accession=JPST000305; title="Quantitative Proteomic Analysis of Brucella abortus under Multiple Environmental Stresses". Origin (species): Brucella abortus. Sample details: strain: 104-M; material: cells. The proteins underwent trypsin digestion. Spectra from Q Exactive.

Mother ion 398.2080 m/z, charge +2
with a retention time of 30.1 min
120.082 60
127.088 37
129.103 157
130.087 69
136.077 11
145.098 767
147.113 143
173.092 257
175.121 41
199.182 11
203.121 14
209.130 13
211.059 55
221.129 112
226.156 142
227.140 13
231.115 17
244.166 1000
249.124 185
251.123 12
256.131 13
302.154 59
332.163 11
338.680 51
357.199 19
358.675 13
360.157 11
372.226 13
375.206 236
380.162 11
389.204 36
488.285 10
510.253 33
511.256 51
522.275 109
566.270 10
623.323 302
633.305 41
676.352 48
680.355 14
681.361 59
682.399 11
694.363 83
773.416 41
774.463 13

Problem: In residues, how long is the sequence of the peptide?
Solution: The peptide has 7 residues.

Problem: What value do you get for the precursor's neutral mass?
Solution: Multiplying (m/z − 1.00728) by 2 gives a neutral mass of 794.401 Da.

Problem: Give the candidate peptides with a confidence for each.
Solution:
- TATFMPK | very strong

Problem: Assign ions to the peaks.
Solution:
120.08 → immonium F
129.10 → y1-H2O+
130.09 → y1-NH3+
145.10 → a2+
147.11 → y1+
173.09 → b2+
221.13 → int TF-CO
226.16 → y2-H2O+
227.14 → y2-NH3+
231.12 → int TF-H2O
244.17 → y2+
249.12 → int TF
256.13 → b3-H2O+
338.68 → y6-H2O++
357.20 → y3-H2O+
375.21 → y3+
380.16 → int TFM
389.20 → precursor-H2O++
522.28 → y4+
623.32 → y5+
676.35 → y6-H2O+
694.36 → y6+

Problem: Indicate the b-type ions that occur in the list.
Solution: b2.

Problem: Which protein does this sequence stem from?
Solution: Glutamine synthetase (glnA, Q57DC5), residues 253 to 259.